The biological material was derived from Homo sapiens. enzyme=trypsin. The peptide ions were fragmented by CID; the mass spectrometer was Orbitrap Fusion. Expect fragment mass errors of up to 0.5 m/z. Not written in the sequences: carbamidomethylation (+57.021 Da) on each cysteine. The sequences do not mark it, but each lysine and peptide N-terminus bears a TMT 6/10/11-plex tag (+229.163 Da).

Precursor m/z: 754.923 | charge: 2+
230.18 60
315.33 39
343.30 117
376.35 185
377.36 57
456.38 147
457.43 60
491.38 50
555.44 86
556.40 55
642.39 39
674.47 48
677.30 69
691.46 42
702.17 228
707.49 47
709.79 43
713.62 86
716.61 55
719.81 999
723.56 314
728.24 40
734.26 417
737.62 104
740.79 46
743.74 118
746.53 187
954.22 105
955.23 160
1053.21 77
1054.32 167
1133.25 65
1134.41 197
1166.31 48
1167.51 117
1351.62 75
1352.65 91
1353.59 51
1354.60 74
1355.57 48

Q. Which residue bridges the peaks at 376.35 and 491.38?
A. The spacing comes out at 115.03. That corresponds to aspartate (D), residue mass 115.03.

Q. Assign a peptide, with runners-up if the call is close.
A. LIVSCSEDK (secure)

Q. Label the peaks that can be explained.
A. 376.35 = y1 | 491.38 = y2 | 707.49 = y4 | 954.22 = y6 | 343.30 = b1 | 456.38 = b2 | 555.44 = b3 | 642.39 = b4 | 315.33 = a1 | 377.36 = y1 M+1 | 457.43 = b2 M+1

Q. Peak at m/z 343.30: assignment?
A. Assignment for m/z 343.30: b1, i.e. the first residue (L), charge 1+.